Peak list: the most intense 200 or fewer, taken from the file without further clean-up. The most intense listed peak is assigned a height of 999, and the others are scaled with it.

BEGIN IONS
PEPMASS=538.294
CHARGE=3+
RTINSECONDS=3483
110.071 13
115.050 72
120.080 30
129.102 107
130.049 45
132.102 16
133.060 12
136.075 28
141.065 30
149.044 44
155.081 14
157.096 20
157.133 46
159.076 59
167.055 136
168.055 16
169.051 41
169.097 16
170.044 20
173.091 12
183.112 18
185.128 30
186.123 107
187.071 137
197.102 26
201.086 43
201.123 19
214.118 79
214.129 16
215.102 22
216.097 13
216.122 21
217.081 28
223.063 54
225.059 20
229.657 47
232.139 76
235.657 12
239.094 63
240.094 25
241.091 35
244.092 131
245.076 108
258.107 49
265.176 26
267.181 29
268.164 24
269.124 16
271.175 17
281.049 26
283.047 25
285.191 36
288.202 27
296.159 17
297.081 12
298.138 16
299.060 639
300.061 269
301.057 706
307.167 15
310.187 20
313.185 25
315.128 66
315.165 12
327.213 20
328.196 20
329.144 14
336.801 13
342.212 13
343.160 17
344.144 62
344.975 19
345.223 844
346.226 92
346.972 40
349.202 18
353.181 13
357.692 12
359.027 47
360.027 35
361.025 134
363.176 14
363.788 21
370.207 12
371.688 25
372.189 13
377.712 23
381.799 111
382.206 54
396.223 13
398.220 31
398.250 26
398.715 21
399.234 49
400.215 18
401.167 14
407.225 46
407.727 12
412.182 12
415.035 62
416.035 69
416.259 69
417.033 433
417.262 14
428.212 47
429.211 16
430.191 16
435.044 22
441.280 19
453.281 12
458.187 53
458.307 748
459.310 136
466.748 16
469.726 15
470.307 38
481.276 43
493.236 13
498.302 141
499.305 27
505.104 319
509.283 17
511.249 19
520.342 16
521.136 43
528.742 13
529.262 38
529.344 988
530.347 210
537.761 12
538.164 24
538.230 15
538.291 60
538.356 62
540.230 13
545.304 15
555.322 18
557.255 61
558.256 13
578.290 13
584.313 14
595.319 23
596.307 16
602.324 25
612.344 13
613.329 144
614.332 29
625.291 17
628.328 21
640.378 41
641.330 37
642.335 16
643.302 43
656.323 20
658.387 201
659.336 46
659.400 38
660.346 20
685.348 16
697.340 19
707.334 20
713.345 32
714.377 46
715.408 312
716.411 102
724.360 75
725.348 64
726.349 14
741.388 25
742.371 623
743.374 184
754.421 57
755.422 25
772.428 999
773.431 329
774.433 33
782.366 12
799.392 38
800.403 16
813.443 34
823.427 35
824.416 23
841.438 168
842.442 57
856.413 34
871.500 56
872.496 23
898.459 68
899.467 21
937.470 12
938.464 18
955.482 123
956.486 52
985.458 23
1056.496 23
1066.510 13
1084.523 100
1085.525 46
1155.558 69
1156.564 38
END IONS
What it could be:
1. GKVNVDEVGGEALGRL [0.99]
Formula: C68H117N21O24
Calculated monoisotopic mass: 1611.8580 Da
Bond coverage: 14 of 15
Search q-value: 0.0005
Source protein: Hemoglobin subunit beta (HBB, P68871)
Protein positions: 17-32
Stretches of unproven order: G1-K2
Annotation: int GG (115.050); int VG-CO (129.102); y_1 (132.102); int VG (157.096); int AL-CO (157.133); int GE-CO (159.076); b_2-NH3 (169.097); int EA-CO (173.091); int AL (185.128); b_2 (186.123); int GE (187.071); int EA (201.086); int VN (214.118); int GR (214.129); int VD (215.102); int DE-CO (217.081); y_4++ (229.657); int GGE (244.092); int DE (245.076); int GEA (258.107); y_5++ (265.176); b_3-H2O (267.181); b_3-NH3 (268.164); y_2-NH3 (271.175); b_3 (285.191); y_2 (288.202); b_6++ (307.167); int VNV (313.185); int GGEA (315.128); y_3-H2O (327.213); y_3-NH3 (328.196); int NVD (329.144); int KVN (342.212); int EVGG (343.160); int VDE (344.144); y_3 (345.223); y_3 M+1 (346.226); y_7-H2O++ (349.202); b_7-NH3++ (363.176); b_7++ (371.688); b_7++ M+1 (372.189); y_8-H2O++ (377.712); b_4-NH3 (382.206); int ALGR (398.250); b_4 (399.234); int DEVG (401.167); int VNVD (428.212); int VNVD M+1 (429.211); y_4-NH3 (441.280); int NVDE (458.187); y_4 (458.307); y_4 M+1 (459.310); b_10-NH3++ (469.726); a_5 (470.307); b_5-NH3 (481.276); b_5 (498.302); b_5 M+1 (499.305); y_5 (529.344); y_5 M+1 (530.347); precursor+++ (538.291); b_6-H2O (595.319); b_6-NH3 (596.307); b_6 (613.329); b_6 M+1 (614.332); y_6-H2O (640.378); y_13-NH3++ (656.323); y_6 (658.387); y_14++ (714.377); y_7 (715.408); y_7 M+1 (716.411); b_7-H2O (724.360); b_7-NH3 (725.348); b_7-NH3 M+1 (726.349); b_15++ (741.388); b_7 (742.371); b_7 M+1 (743.374); y_8-H2O (754.421); y_8-H2O M+1 (755.422); y_8 (772.428); y_8 M+1 (773.431); y_8 M+2 (774.433); a_8 (813.443); b_8-H2O (823.427); b_8-NH3 (824.416); b_8 (841.438); b_8 M+1 (842.442); y_9 (871.500); y_9 M+1 (872.496); b_9 (898.459); b_9 M+1 (899.467); b_10-H2O (937.470); b_10 (955.482); b_10 M+1 (956.486); b_11-H2O (1066.510); b_11 (1084.523); b_11 M+1 (1085.525); b_12 (1155.558); b_12 M+1 (1156.564)

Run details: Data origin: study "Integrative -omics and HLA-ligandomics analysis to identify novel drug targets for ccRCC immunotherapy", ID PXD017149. Taxon: Homo sapiens. Experimental condition: material: tumor tissue; clinical group: clear cell renal cell carcinoma; extract: HLA class II peptides (Tü39 and L243 immunoprecipitation). There was no protease digestion in this experiment. Precursors were fragmented using HCD; instrument: LTQ Orbitrap.